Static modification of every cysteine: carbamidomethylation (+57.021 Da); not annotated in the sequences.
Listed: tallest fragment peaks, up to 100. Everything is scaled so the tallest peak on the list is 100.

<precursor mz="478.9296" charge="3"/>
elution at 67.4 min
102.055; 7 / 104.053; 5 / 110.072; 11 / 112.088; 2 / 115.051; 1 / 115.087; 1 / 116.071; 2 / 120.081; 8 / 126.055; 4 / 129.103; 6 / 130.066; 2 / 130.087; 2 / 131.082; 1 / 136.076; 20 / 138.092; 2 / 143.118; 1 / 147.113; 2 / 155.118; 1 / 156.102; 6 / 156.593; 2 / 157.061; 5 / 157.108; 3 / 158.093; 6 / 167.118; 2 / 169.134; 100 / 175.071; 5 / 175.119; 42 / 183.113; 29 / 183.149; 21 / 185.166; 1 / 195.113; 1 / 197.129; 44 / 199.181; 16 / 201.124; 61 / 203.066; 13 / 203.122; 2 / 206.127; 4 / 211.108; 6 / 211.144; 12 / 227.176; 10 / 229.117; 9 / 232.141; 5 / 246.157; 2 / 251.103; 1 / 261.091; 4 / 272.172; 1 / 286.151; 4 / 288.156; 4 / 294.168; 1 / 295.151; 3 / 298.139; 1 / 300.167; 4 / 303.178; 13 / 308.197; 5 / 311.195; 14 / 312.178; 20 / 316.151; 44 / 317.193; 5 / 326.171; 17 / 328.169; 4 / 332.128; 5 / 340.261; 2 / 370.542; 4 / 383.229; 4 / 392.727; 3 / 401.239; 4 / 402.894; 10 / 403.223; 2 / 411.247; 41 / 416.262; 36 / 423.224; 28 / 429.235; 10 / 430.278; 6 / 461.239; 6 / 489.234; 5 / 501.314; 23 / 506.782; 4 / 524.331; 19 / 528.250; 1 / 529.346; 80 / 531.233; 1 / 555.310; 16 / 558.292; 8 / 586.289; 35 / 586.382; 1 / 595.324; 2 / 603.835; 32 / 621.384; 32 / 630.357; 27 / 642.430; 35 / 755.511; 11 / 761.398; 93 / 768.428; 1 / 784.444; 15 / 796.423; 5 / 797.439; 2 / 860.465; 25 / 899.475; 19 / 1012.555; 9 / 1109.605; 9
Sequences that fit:
1) EVPPLDYPLVHR (very high, 99%)
Modifications: none; Chemical formula: C67H103N17O18; Precursor mass error: +0.2 ppm; Intensity explained: 40%; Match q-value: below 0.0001; From protein: tRNA-dihydrouridine(20/20a) synthase (dusA, A1B1X7); Residues: 183-194; Species: Paracoccus denitrificans; Measured neutral mass: 1433.767 Da
Annotation:
m/z 175.119: y1
m/z 312.178: y2
m/z 156.593: y2 2+
m/z 411.247: y3
m/z 206.127: y3 2+
m/z 524.331: y4
m/z 621.384: y5
m/z 311.195: y5 2+
m/z 784.444: y6
m/z 392.727: y6 2+
m/z 899.475: y7
m/z 1012.555: y8
m/z 506.782: y8 2+
m/z 1109.605: y9
m/z 555.310: y9 2+
m/z 370.542: y9 3+
m/z 603.835: y10 2+
m/z 402.894: y10 3+
m/z 229.117: b2
m/z 326.171: b3
m/z 423.224: b4
m/z 157.108: y1-H2O
m/z 158.093: y1-NH3
m/z 294.168: y2-H2O
m/z 295.151: y2-NH3
m/z 595.324: y10-NH3 2+
m/z 211.108: b2-H2O
m/z 102.055: a1
m/z 201.124: a2
m/z 308.197: internal PPL
m/z 489.234: internal PLDY
m/z 586.289: internal PPLDY
m/z 110.072: immonium H
m/z 112.088: immonium R-NH3
m/z 136.076: immonium Y

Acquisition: Sample organism: Paracoccus denitrificans PD1222. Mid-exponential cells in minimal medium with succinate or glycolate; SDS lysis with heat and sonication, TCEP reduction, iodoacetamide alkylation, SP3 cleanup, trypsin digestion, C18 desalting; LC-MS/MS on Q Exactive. Sample conditions: strain: PD1222; material: cells; time: mid-exponential phase; extract: SDS lysate, tryptic peptides (SP3). The protease here was trypsin. MS used: Q Exactive.